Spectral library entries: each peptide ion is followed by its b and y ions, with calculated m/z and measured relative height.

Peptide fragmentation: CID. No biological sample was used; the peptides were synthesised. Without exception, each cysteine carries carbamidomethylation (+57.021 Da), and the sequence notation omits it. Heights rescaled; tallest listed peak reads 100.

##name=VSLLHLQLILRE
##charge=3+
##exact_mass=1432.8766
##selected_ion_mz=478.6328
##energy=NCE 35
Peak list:
(187.108,6%) (b2)
(265.668,1%) (y4++)
(304.162,2%) (y2)
(322.211,1%) (y5++)
(332.213,2%) (b6++)
(396.242,5%) (b7++)
(413.276,4%) (b4)
(417.246,13%) (y3)
(442.782,4%) (y7++)
(452.784,4%) (b8++)
(509.326,1%) (b9++)
(511.311,8%) (y8++)
(530.330,10%) (y4)
(550.335,7%) (b5)
(567.853,16%) (y9++)
(624.395,58%) (y10++)
(643.414,11%) (y5)
(643.919,5%) (b11++)
(667.911,100%) (y11++)
(771.472,1%) (y6)
(791.477,2%) (b7)
(904.561,3%) (b8)
//

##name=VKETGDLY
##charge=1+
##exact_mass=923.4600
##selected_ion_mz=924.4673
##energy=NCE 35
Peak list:
(295.165,1%) (y2)
(357.213,5%) (b3)
(458.261,4%) (b4)
(467.214,1%) (y4)
(515.282,6%) (b5)
(568.261,11%) (y5)
(630.309,39%) (b6)
(697.304,9%) (y6)
(743.393,100%) (b7)
(825.399,7%) (y7)
//

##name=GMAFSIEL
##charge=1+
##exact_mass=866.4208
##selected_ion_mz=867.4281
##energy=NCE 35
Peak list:
(374.229,2%) (y3)
(407.175,4%) (b4)
(461.261,6%) (y4)
(494.207,11%) (b5)
(607.291,100%) (b6)
(608.329,28%) (y5)
(679.366,11%) (y6)
(736.333,91%) (b7)
(810.407,5%) (y7)
//

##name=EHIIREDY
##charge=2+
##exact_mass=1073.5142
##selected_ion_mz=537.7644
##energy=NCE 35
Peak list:
(182.081,15%) (y1)
(247.142,3%) (b4++)
(267.109,46%) (b2)
(297.108,10%) (y2)
(380.193,58%) (b3)
(389.714,4%) (b6++)
(426.151,6%) (y3)
(447.227,82%) (b7++)
(473.243,63%) (y7++)
(493.277,21%) (b4)
(582.252,100%) (y4)
(649.378,6%) (b5)
(695.336,86%) (y5)
(778.421,7%) (b6)
(808.420,100%) (y6)
(893.448,6%) (b7)
//

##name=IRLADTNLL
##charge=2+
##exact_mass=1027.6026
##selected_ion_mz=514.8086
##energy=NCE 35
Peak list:
(245.186,3%) (y2)
(270.192,2%) (b2)
(383.277,3%) (b3)
(392.719,9%) (b7++)
(449.261,100%) (b8++)
(454.314,5%) (b4)
(460.277,2%) (y4)
(569.341,5%) (b5)
(575.304,1%) (y5)
(670.388,3%) (b6)
(759.425,3%) (y7)
(784.431,26%) (b7)
(897.515,16%) (b8)
//

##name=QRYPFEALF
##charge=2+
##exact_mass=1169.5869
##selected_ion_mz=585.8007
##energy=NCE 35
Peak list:
(279.170,5%) (y2)
(285.167,1%) (b2)
(350.207,1%) (y3)
(446.719,30%) (b7++)
(448.230,3%) (b3)
(503.261,100%) (b8++)
(692.352,2%) (b5)
(723.371,2%) (y6)
(821.394,5%) (b6)
(886.435,2%) (y7)
(892.431,16%) (b7)
(1005.515,7%) (b8)
//

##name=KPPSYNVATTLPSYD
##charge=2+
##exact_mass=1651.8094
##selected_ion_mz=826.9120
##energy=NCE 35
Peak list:
(297.108,4%) (y2)
(481.193,56%) (y4)
(594.277,9%) (y5)
(635.346,1%) (b12++)
(687.346,2%) (b6)
(695.325,4%) (y6)
(760.393,7%) (b14++)
(786.414,5%) (b7)
(796.372,4%) (y7)
(857.452,6%) (b8)
(867.409,2%) (y8)
(958.499,7%) (b9)
(1059.547,10%) (b10)
(1172.631,100%) (b11)
(1356.716,2%) (b13)
//

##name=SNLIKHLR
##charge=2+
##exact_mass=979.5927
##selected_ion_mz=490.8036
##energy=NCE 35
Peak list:
(175.119,13%) (y1)
(202.082,51%) (b2)
(277.182,2%) (y4++)
(288.203,18%) (y2)
(315.166,75%) (b3)
(333.724,4%) (y5++)
(390.266,29%) (y6++)
(403.748,1%) (b7++)
(425.262,100%) (y3)
(428.250,25%) (b4)
(447.288,8%) (y7++)
(553.357,98%) (y4)
(556.345,2%) (b5)
(666.441,61%) (y5)
(693.404,1%) (b6)
(779.525,17%) (y6)
(806.488,15%) (b7)
//

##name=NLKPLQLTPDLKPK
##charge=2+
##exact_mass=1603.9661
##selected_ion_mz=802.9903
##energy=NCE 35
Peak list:
(228.134,1%) (b2)
(244.166,6%) (y2)
(356.229,2%) (b3)
(372.261,3%) (y3)
(453.282,1%) (b4)
(454.782,4%) (b8++)
(485.345,20%) (y4)
(566.366,3%) (b5)
(600.372,2%) (y5)
(617.364,2%) (b11++)
(625.379,6%) (y11++)
(681.411,5%) (b12++)
(689.427,48%) (y12++)
(694.425,5%) (b6)
(697.424,13%) (y6)
(729.938,5%) (b13++)
(745.969,5%) (y13++)
(908.556,11%) (b8)
(911.556,9%) (y8)
(1005.609,1%) (b9)
(1039.615,3%) (y9)
(1120.636,28%) (b10)
(1152.699,4%) (y10)
(1233.720,9%) (b11)
(1249.751,100%) (y11)
(1361.815,23%) (b12)
(1377.846,2%) (y12)
//

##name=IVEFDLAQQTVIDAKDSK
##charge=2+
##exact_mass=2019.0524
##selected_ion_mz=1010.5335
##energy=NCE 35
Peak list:
(342.202,8%) (b3)
(349.172,11%) (y3)
(477.267,11%) (y4)
(488.769,6%) (y9++)
(489.271,3%) (b4)
(548.304,67%) (y5)
(552.798,3%) (y10++)
(604.298,19%) (b5)
(652.346,6%) (y12++)
(663.331,64%) (y6)
(708.888,17%) (y13++)
(717.382,22%) (b6)
(766.402,14%) (y14++)
(776.415,75%) (y7)
(788.419,28%) (b7)
(836.451,8%) (b15++)
(839.936,50%) (y15++)
(875.483,42%) (y8)
(893.965,19%) (b16++)
(904.457,69%) (y16++)
(916.477,33%) (b8)
(937.481,42%) (b17++)
(953.991,28%) (y17++)
(976.531,92%) (y9)
(1044.536,17%) (b9)
(1104.589,36%) (y10)
(1145.584,19%) (b10)
(1232.648,53%) (y11)
(1244.652,22%) (b11)
(1303.685,100%) (y12)
(1357.736,25%) (b12)
(1416.769,58%) (y13)
(1472.763,22%) (b13)
(1531.796,31%) (y14)
(1543.800,11%) (b14)
(1678.865,6%) (y15)
(1786.922,61%) (b16)
(1807.907,8%) (y16)
(1873.954,11%) (b17)
//

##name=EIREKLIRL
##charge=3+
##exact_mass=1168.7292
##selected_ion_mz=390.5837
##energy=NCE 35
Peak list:
(257.689,6%) (y4++)
(288.203,2%) (y2)
(321.737,2%) (y5++)
(385.232,100%) (b6++)
(401.287,9%) (y3)
(464.309,3%) (y7++)
(514.371,6%) (y4)
(519.825,3%) (b8++)
(520.851,1%) (y8++)
(656.373,2%) (b5)
//

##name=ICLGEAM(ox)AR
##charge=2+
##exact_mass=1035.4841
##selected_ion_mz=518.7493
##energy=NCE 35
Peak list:
(175.119,2%) (y1)
(246.156,7%) (y2)
(274.122,42%) (b2)
(297.139,2%) (y5++)
(325.650,1%) (y6++)
(382.192,3%) (y7++)
(387.206,18%) (b3)
(393.191,6%) (y3)
(444.228,4%) (b4)
(462.207,28%) (y8++)
(464.229,18%) (y4)
(573.270,6%) (b5)
(593.271,8%) (y5)
(644.307,4%) (b6)
(650.293,60%) (y6)
(763.377,100%) (y7)
(791.343,3%) (b7)
(862.380,3%) (b8)
(923.407,4%) (y8)
//

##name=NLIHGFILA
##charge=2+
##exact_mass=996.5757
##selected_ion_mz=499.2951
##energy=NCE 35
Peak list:
(203.139,17%) (y2)
(228.134,3%) (b2)
(316.223,6%) (y3)
(341.218,2%) (b3)
(398.229,9%) (b7++)
(442.274,2%) (y8++)
(454.771,100%) (b8++)
(463.292,2%) (y4)
(478.277,3%) (b4)
(657.372,3%) (y6)
(682.367,13%) (b6)
(770.456,13%) (y7)
(795.451,69%) (b7)
(908.535,10%) (b8)
//